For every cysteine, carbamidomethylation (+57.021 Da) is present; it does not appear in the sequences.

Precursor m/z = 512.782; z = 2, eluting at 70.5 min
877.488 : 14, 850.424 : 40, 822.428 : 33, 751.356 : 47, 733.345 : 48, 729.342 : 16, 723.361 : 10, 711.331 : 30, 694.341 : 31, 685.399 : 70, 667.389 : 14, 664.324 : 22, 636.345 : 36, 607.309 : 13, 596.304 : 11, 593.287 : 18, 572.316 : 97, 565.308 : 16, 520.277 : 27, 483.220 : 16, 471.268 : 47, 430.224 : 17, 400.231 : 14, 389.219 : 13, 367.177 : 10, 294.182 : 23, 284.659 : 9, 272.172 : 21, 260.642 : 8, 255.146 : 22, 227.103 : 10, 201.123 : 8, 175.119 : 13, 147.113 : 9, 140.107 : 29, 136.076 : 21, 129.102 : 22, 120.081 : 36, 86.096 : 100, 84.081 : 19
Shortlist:
1) FGK(+56.03)AYNLR, 75%
Observed mass: 1023.549 Da
Peak identities:
877.488 : 14 <y7>, 850.424 : 40 <unknown>, 822.428 : 33 <unknown>, 751.356 : 47 <unknown>, 733.345 : 48 <unknown>, 729.342 : 16 <unknown>, 723.361 : 10 <unknown>, 711.331 : 30 <unknown>, 694.341 : 31 <unknown>, 685.399 : 70 <unknown>, 667.389 : 14 <unknown>, 664.324 : 22 <unknown>, 636.345 : 36 <y5>, 607.309 : 13 <unknown>, 596.304 : 11 <unknown>, 593.287 : 18 <unknown>, 572.316 : 97 <unknown>, 565.308 : 16 <y4>, 520.277 : 27 <unknown>, 483.220 : 16 <unknown>, 471.268 : 47 <unknown>, 430.224 : 17 <unknown>, 400.231 : 14 <unknown>, 389.219 : 13 <b3>, 367.177 : 10 <unknown>, 294.182 : 23 <unknown>, 284.659 : 9 <unknown>, 272.172 : 21 <unknown>, 260.642 : 8 <unknown>, 255.146 : 22 <unknown>, 227.103 : 10 <unknown>, 201.123 : 8 <unknown>, 175.119 : 13 <y1>, 147.113 : 9 <unknown>, 140.107 : 29 <unknown>, 136.076 : 21 <Y immonium>, 129.102 : 22 <unknown>, 120.081 : 36 <F immonium>, 86.096 : 100 <L/I immonium>, 84.081 : 19 <unknown>

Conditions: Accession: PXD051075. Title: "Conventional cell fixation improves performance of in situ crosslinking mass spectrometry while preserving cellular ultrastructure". The study covers Escherichia coli and Homo sapiens. The sample: strain: A549; material: cells; treatment: 4% formaldehyde fixation; dose: 1 mM labeling reagent; time: 30 min labeling; medium: Ham's F-12K with 10% FBS. Enzymatic digestion was performed using trypsin. Fragment spectra were generated by HCD and measured on Orbitrap Eclipse.